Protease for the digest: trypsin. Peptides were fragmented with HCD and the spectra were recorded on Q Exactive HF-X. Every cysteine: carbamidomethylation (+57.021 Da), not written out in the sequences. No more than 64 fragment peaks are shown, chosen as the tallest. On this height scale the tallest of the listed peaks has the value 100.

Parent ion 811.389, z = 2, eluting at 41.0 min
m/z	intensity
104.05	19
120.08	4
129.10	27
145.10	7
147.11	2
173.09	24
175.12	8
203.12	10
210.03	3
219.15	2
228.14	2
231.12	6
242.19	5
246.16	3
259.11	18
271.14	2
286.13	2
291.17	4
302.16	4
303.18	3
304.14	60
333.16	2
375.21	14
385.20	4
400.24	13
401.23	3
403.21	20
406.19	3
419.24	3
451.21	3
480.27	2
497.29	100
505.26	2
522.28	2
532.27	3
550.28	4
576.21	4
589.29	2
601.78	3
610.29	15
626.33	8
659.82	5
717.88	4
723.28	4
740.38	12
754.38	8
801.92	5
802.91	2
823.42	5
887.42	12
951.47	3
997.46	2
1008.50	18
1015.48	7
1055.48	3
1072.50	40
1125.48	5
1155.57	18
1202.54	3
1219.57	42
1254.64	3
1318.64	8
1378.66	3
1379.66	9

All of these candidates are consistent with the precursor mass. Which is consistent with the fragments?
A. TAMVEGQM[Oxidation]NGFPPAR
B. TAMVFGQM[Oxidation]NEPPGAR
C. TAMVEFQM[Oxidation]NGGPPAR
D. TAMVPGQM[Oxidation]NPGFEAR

Pick B, TAMVFGQM[Oxidation]NEPPGAR. Matching b and y ions: 9 for A, 18 for B, 11 for C and 9 for D.

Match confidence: 0.99
Labelled peaks:
- imm M, 104.05
- imm F, 120.08
- a2+, 145.10
- b2+, 173.09
- y1+, 175.12
- MV-CO internal, 203.12
- MV internal, 231.12
- y2+, 246.16
- b3-H2O+, 286.13
- AMV internal, 302.16
- y3+, 303.18
- b3+, 304.14
- FGQ internal, 333.16
- a4+, 375.21
- b4-H2O+, 385.20
- y4+, 400.24
- b4+, 403.21
- y5-NH3+, 480.27
- y5+, 497.29
- a5+, 522.28
- b5-H2O+, 532.27
- b5+, 550.28
- b6-H2O+, 589.29
- y11-NH3++, 601.78
- y11++, 610.29
- y6+, 626.33
- y12++, 659.82
- y7+, 740.38
- y8-CH4SO+, 823.42
- y8+, 887.42
- y9-CH4SO+, 951.47
- y9-H2O+, 997.46
- y10-CH4SO+, 1008.50
- y9+, 1015.48
- y10-NH3+, 1055.48
- y10+, 1072.50
- b10+, 1125.48
- y11-CH4SO+, 1155.57
- y11-NH3+, 1202.54
- y11+, 1219.57
- y12-CH4SO+, 1254.64
- y12+, 1318.64